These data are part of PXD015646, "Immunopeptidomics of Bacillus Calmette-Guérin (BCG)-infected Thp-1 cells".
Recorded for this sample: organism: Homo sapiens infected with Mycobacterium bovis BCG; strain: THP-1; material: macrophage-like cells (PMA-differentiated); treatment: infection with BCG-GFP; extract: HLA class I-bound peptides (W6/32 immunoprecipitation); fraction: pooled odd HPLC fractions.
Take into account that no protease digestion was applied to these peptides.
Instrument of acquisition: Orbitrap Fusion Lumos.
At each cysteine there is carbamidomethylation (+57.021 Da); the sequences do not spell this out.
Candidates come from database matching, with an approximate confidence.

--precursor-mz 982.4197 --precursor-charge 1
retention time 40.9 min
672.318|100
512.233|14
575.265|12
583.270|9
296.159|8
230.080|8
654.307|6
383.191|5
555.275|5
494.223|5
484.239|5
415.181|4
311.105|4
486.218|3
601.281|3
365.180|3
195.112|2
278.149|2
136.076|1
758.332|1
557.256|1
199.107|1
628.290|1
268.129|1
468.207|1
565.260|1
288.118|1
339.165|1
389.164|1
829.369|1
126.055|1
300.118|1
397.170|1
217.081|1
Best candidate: YM(+15.99)PPTSEAA - strong, 90%
Modified residues: oxidation on M2
Calculated monoisotopic mass: 981.4113 Da
Error: +1.1 ppm
Matched intensity: 82%
Protein: Tapasin (TAPBP, O15533)
Neutral mass: 981.412 Da
Order taken from the database: Y1-M2, P4-A9
Ions assigned:
imm Y: 136.076
PP internal: 195.112
PT internal: 199.107
SE internal: 217.081
PPT-H2O internal: 278.149
SEA internal: 288.118
PPT internal: 296.159
b2: 311.105
PPTS internal: 383.191
TSEA internal: 389.164
PTSE internal: 415.181
PTSEA internal: 486.218
PPTSE internal: 512.233
y6-H2O: 557.256
y6: 575.265
PPTSEA internal: 583.270
y7-H2O: 654.307
y7: 672.318
b7-CH4SO: 758.332
b8-CH4SO: 829.369